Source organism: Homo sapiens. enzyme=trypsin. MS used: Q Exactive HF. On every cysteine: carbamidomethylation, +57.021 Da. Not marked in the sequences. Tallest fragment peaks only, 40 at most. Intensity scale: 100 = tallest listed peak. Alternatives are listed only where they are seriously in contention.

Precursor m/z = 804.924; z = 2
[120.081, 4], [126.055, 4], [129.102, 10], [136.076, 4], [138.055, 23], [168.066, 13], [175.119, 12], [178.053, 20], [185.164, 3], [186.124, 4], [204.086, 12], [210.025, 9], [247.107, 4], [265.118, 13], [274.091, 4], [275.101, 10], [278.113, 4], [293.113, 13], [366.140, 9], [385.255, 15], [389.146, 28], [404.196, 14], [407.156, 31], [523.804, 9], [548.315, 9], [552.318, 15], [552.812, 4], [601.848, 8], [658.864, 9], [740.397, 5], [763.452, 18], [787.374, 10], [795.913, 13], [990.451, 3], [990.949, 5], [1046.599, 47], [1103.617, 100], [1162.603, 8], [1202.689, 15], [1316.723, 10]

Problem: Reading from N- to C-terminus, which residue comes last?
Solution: Arginine, i.e. R.

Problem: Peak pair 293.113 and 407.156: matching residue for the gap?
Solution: The residue matching the gap of 114.043 is asparagine (N), residue mass 114.043.

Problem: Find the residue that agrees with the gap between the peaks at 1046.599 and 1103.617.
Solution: Peak-to-peak difference 57.018; matches glycine (G), residue mass 57.021.

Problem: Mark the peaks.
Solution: y1 +R = 175.119; y3 +PL = 385.255; y4 +Y = 548.315; y6 +SK = 763.452; y9 +PSV = 1046.599; y9^2+ = 523.804; y10 +G = 1103.617; y10^2+ = 552.318; y11 +V = 1202.689; y11^2+ = 601.848; y12 +N = 1316.723; y12^2+ = 658.864; y13^2+ +Y = 740.397; b2 +Q(deam)Y = 293.113; b3 +N = 407.156; b2-18 = 275.101; b3-18 = 389.146; a2 = 265.118; precursor-18^2+ = 795.913; YN internal = 278.113; immonium Y = 136.076

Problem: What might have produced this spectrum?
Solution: Q(deam)YNVGPSVSKYPLR
Estimated probability: 99%

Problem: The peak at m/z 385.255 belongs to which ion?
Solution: The ion y3 gives the peak at m/z 385.255; it corresponds to the last 3 residues (PLR), charge 1+.